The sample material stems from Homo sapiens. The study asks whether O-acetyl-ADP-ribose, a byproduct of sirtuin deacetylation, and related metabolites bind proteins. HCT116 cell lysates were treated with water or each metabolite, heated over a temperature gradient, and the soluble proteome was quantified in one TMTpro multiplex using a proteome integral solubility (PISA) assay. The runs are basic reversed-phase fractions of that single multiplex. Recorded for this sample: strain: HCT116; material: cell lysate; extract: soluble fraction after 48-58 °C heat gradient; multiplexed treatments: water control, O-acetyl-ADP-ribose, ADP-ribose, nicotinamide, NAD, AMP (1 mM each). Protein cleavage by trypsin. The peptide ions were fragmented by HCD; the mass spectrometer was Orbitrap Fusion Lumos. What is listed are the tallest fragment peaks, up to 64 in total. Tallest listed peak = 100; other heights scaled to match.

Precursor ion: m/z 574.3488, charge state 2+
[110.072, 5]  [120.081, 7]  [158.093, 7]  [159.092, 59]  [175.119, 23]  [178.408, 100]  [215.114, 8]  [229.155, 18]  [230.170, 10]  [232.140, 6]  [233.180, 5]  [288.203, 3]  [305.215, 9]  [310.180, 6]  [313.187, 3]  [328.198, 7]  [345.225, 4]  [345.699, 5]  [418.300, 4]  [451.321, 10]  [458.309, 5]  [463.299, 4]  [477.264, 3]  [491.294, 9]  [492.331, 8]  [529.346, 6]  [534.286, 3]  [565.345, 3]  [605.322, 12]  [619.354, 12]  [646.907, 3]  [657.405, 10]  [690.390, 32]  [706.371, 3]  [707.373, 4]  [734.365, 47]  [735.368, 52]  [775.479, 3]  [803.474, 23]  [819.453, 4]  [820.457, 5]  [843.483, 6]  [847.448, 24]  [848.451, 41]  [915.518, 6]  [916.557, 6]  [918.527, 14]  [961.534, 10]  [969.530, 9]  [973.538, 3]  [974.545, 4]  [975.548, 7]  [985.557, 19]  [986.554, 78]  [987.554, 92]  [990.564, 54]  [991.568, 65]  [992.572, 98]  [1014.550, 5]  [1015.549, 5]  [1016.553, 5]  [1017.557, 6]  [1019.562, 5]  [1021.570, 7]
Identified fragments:
y1-NH3 158.09
immonium W 159.09
y1 175.12
y2-NH3 215.11
y2 232.14
intact tag 305.22
y3-NH3 328.20
y3 345.23
y4 458.31
a1 463.30
b1 491.29
y5 529.35
p-H2O++ 565.35
b2 619.35
y6 657.41
b3 690.39
a4 775.48
b4 803.47
b5 916.56
Likeliest peptide: (+304.21)-WQALLGR - 99%
Theoretical neutral mass: 1146.6834 Da
Mass error: -0.3 ppm
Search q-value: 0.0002
Source protein: Interleukin-17 receptor A (IL17RA, Q96F46)
Neutral mass: 1146.683 Da
Order not fixed by the main ion series: none